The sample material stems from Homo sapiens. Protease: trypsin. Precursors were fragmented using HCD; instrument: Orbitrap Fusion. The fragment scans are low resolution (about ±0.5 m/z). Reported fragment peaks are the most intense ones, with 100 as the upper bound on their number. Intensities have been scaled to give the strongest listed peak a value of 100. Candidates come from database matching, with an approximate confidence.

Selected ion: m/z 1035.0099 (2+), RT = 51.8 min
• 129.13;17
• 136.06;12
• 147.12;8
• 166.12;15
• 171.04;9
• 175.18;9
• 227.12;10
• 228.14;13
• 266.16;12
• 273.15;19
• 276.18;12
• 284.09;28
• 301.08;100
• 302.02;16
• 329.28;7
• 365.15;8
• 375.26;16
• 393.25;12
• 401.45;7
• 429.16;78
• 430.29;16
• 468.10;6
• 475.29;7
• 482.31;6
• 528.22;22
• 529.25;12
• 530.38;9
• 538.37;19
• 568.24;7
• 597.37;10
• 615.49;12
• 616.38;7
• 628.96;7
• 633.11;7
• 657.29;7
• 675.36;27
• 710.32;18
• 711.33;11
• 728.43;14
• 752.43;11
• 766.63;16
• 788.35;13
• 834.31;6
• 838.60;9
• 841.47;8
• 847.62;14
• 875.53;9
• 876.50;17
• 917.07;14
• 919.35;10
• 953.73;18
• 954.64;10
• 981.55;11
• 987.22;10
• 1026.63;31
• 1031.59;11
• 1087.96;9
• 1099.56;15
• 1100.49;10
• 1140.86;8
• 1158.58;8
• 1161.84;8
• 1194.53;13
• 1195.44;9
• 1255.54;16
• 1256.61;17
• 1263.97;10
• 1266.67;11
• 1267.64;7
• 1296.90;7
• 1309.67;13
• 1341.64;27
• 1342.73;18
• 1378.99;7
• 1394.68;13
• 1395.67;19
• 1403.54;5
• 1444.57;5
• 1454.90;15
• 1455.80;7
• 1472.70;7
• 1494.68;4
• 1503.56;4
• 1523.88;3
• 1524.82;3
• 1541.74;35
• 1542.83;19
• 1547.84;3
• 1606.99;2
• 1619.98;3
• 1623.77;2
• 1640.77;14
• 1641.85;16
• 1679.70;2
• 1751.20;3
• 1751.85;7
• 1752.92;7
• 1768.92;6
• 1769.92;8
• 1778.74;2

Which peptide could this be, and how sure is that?
YHQVSLFYNELHYVEK [high]

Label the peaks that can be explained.
| m/z | ion |
|---|---|
| 129.13 | y1-H2O |
| 147.12 | y1 |
| 273.15 | a2 |
| 276.18 | y2 |
| 284.09 | b2-NH3 |
| 301.08 | b2 |
| 375.26 | y3 |
| 429.16 | b3 |
| 430.29 | b3 iso1 |
| 528.22 | b4 |
| 538.37 | y4 |
| 657.29 | y5-H2O |
| 675.36 | y5 |
| 710.32 | b6-H2O |
| 728.43 | b6 |
| 788.35 | y6 |
| 875.53 | b7 |
| 953.73 | y15²⁺ |
| 1031.59 | y8 |
| 1194.53 | y9 |
| 1195.44 | y9 iso1 |
| 1341.64 | y10 |
| 1342.73 | y10 iso1 |
| 1394.68 | b11 |
| 1523.88 | y12-H2O |
| 1541.74 | y12 |
| 1542.83 | y12 iso1 |
| 1623.77 | y13-NH3 |
| 1640.77 | y13 |
| 1641.85 | y13 iso1 |
| 1751.85 | y14-NH3 |
| 1752.92 | y14-NH3 iso1 |
| 1768.92 | y14 |

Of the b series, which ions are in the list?
b2, b3, b4, b6, b7 and b11.

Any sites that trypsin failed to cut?
Zero missed sites.